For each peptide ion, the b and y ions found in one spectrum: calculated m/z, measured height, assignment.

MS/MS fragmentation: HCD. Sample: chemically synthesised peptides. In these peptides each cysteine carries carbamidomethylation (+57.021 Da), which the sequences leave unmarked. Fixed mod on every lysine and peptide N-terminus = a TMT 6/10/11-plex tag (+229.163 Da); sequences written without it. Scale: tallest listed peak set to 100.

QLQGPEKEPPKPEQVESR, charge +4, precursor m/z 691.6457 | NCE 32
175.119/11 (y1)
262.151/76 (y2)
358.229/14 (b1)
391.194/2 (y3)
471.313/8 (b2)
599.371/10 (b3)
618.321/9 (y5)
620.377/10 (b7++)
628.031/18 (y12+++)
640.722/52 (b11+++)
649.867/5 (y9++)
656.393/6 (b4)
684.898/70 (b8++)
698.393/74 (y10++)
703.397/8 (y14+++)
716.087/21 (b13+++)
722.404/15 (y15+++)
733.424/3 (b9++)
758.774/13 (b14+++)
762.915/5 (y11++)
765.090/8 (y16+++)
791.796/12 (b15+++)
802.785/17 (y17+++)
834.811/100 (b16+++)
844.416/16 (y7)
863.821/20 (b17+++)
882.488/8 (b6)
941.544/2 (y12++)
960.580/1 (b11++)
1083.102/2 (y15++)
1395.779/2 (y10)

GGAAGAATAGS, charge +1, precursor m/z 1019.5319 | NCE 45
163.071/2 (y2)
287.192/31 (b1)
344.213/66 (b2)
415.250/81 (b3)
486.287/60 (b4)
543.309/100 (b5)
614.346/50 (b6)
685.383/14 (b7)
786.431/3 (b8)

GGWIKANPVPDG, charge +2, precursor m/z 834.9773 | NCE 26
288.119/8 (y3)
484.240/2 (y5)
536.339/2 (b6++)
593.361/18 (b7++)
641.887/9 (b8++)
691.421/100 (b9++)
797.461/20 (b11++)
1000.634/1 (b5)
1026.578/1 (y8)
1071.672/3 (b6)
1185.714/7 (b7)
1381.836/7 (b9)

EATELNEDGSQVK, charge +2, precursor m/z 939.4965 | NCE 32
359.213/41 (b1)
376.276/70 (y1)
430.250/29 (b2)
475.344/23 (y2)
531.298/22 (b3)
603.403/13 (y3)
660.340/55 (b4)
690.435/7 (y4)
747.456/100 (y5)
773.424/30 (b5)
862.483/25 (y6)
887.467/19 (b6)
991.526/15 (y7)
1016.510/20 (b7)
1105.569/30 (y8)
1131.537/72 (b8)
1188.558/5 (b9)
1218.653/25 (y9)
1275.590/9 (b10)
1347.695/11 (y10)
1403.649/13 (b11)
1448.743/14 (y11)
1502.717/19 (b12)
1519.780/17 (y12)

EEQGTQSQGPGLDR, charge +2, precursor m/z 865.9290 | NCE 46
175.119/100 (y1)
290.146/10 (y2)
359.213/63 (b1)
403.230/4 (y3)
460.251/36 (y4)
488.255/50 (b2)
557.304/20 (y5)
614.326/20 (y6)
616.314/30 (b3)
673.335/28 (b4)
742.384/4 (y7)
774.383/20 (b5)
829.416/9 (y8)
902.442/15 (b6)
957.475/3 (y9)
989.474/7 (b7)
1058.522/2 (y10)
1115.544/6 (y11)
1117.532/3 (b8)
1174.554/3 (b9)
1243.603/3 (y12)
1372.645/3 (y13)

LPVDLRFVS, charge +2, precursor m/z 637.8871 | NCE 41
205.118/1 (y2)
343.254/49 (b1)
440.307/4 (b2)
462.297/12 (b6++)
508.288/5 (y4)
535.832/2 (b7++)
539.375/8 (b3)
621.372/100 (y5)
654.402/60 (b4)
736.399/5 (y6)
767.486/8 (b5)
835.467/2 (y7)
932.520/41 (y8)

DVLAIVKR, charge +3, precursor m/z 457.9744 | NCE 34
175.119/100 (y1)
266.692/6 (y2++)
316.226/7 (y3++)
345.197/79 (b1)
372.768/5 (y4++)
408.287/10 (y5++)
444.266/25 (b2)
464.829/14 (y6++)
514.363/53 (y7++)
532.377/2 (y2)
557.350/24 (b3)
599.402/58 (b7++)
628.387/48 (b4)
741.471/17 (b5)
744.529/2 (y4)
815.566/2 (y5)

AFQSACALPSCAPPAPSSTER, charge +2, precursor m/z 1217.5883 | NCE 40
175.119/34 (y1)
301.207/87 (b1)
304.162/8 (y2)
405.209/6 (y3)
448.276/60 (b2)
492.241/10 (y4)
576.334/65 (b3)
579.273/3 (y5)
663.366/53 (b4)
676.326/36 (y6)
734.403/45 (b5)
747.363/8 (y7)
844.416/22 (y8)
894.434/100 (b6)
941.469/95 (y9)
965.471/93 (b7)
1012.506/20 (y10)
1078.555/62 (b8)
1172.536/7 (y11)
1259.568/8 (y12)
1262.640/3 (b10)
1356.621/92 (y13)
1422.671/5 (b11)
1469.705/14 (y14)
1493.708/5 (b12)
1540.742/12 (y15)
1700.773/10 (y16)
1771.810/6 (y17)
1858.842/8 (y18)
1986.901/3 (y19)

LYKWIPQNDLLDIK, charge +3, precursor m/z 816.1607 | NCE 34
343.254/5 (b1)
376.276/13 (y1)
432.291/8 (b3++)
489.360/27 (y2)
506.318/2 (b2)
525.331/42 (b4++)
581.873/100 (b5++)
604.387/16 (y3)
630.399/1 (b6++)
642.872/14 (y9++)
694.429/7 (b7++)
717.471/11 (y4)
751.450/4 (b8++)
808.964/18 (b9++)
830.555/8 (y5)
863.576/2 (b3)
865.506/7 (b10++)
922.048/3 (b11++)
945.582/3 (y6)
971.082/2 (y12++)
979.561/7 (b12++)
1049.655/4 (b4)
1052.614/1 (y13++)
1059.625/4 (y7)
1162.739/8 (b5)
1284.736/12 (y9)